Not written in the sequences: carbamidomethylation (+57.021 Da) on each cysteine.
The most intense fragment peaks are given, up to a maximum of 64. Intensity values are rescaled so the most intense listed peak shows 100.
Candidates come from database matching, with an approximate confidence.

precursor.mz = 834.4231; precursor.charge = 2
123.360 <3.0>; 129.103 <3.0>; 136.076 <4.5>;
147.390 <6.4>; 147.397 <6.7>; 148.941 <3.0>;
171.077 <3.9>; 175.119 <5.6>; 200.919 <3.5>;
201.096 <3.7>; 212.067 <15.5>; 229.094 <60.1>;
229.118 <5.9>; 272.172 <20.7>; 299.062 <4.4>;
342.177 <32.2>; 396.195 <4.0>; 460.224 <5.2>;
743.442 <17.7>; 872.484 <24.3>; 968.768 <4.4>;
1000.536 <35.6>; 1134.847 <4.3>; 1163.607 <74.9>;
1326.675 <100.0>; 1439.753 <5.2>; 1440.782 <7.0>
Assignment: NNIYYQESLTAVPR (0.99)
Modified residues: none
Chemical formula: C74H114N20O24
Theoretical neutral mass: 1666.8315 Da
Bond coverage: 8 of 13
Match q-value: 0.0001
Source protein: Venom dipeptidyl peptidase 4 (LOC113507516, A0A7E5X0F6)
Species: Trichoplusia ni
Residues the ladder does not order: S8-V12
Annotation: 1326.675 -> y11, 1163.607 -> y10, 229.094 -> b2, 1000.536 -> y9, 342.177 -> b3, 872.484 -> y8, 272.172 -> y2, 743.442 -> y7, 212.067 -> b2-NH3, 175.119 -> y1, 1439.753 -> y12, 136.076 -> Y immonium, 201.096 -> a2

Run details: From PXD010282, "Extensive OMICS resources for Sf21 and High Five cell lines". The study's record names Spodoptera frugiperda and Trichoplusia ni. Digested with trypsin. Fragment m/z values are singly charged equivalents where a charge could be assigned, and as recorded otherwise.